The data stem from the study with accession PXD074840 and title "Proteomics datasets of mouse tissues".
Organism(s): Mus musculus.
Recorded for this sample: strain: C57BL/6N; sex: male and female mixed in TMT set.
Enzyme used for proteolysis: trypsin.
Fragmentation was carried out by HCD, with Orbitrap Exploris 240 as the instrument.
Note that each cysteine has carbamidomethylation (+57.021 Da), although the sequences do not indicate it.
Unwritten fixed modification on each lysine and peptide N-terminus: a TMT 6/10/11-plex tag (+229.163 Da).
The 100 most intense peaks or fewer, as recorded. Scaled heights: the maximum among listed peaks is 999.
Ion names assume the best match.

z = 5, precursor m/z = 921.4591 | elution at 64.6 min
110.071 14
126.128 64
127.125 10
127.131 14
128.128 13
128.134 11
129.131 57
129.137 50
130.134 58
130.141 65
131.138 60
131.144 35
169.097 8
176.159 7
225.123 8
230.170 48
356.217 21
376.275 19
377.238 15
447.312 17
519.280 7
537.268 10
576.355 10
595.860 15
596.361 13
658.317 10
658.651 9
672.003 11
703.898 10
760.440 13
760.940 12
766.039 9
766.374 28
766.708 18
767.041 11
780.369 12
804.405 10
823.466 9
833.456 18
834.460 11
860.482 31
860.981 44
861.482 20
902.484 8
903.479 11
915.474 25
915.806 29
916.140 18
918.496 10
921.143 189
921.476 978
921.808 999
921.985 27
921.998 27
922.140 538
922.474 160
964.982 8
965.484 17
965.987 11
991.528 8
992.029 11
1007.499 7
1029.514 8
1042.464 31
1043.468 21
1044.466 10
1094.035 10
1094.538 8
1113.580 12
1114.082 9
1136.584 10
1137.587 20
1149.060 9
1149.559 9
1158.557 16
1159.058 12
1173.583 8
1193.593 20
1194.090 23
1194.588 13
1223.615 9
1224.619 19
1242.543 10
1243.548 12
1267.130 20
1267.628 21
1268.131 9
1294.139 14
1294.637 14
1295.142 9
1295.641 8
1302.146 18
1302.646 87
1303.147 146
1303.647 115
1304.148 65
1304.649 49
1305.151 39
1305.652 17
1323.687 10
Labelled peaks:
* 376.275 = y1
* 823.466 = y4
* 658.317 = b15 3+
* 110.071 = immonium H
* 230.170 = intact tag
* 126.128 = tag reporter
* 127.125 = tag reporter
* 127.131 = tag reporter
* 128.128 = tag reporter
* 128.134 = tag reporter
* 129.131 = tag reporter
* 129.137 = tag reporter
* 130.134 = tag reporter
* 130.141 = tag reporter
* 131.138 = tag reporter
* 131.144 = tag reporter
* 658.651 = b15 3+ isotope
Call: STVHDQEHIMEHLEGVIDQPEAEMSPQELQLHYFK
Probability correct: 0.90
PTMs: only the fixed ones; Precursor error: +0.6 ppm; Bonds covered: 3 of 34; Protein: Multiple coagulation factor deficiency protein 2 homolog (Mcfd2, Q8K5B2); Protein positions: 43-77; Taxon: Mus musculus; Stretches of unproven order: S1-G15, V16-L31, H32-F34
Probably mixed in: FCGWFDAELSEKGAEEAK, 3+, precursor 921.14. Ions: y2 447.312, b2 537.268, y3 576.355, b4 780.369, y6 833.456, b6 1042.464, b8 1242.543